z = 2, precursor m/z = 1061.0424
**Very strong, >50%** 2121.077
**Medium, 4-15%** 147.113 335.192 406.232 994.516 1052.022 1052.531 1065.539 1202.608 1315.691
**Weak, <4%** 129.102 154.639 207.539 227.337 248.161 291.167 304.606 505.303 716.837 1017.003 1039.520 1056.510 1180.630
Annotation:
y1 +K	147.113
y2 +T	248.161
y3 +S	335.192
y4 +A	406.232
y5 +V	505.303
y10	994.516
y11 +A	1065.539
y12 +H	1202.608
y13 +L	1315.691
b13²⁺	716.837
y1-H2O	129.102
p-H2O²⁺	1052.022
p-NH3²⁺	1052.531
p	2121.077
Rank 1: EADYTLLLHAGPEIAVASTK + a sodium ion in place of a proton (+21.982 Da) (site open)
Match probability: 90%

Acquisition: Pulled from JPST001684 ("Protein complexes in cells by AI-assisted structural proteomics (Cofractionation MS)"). Derived from Bacillus subtilis subsp. subtilis str. 168. Experimental condition: strain: 168. Proteolysis: trypsin. Instrument for these spectra: Q Exactive.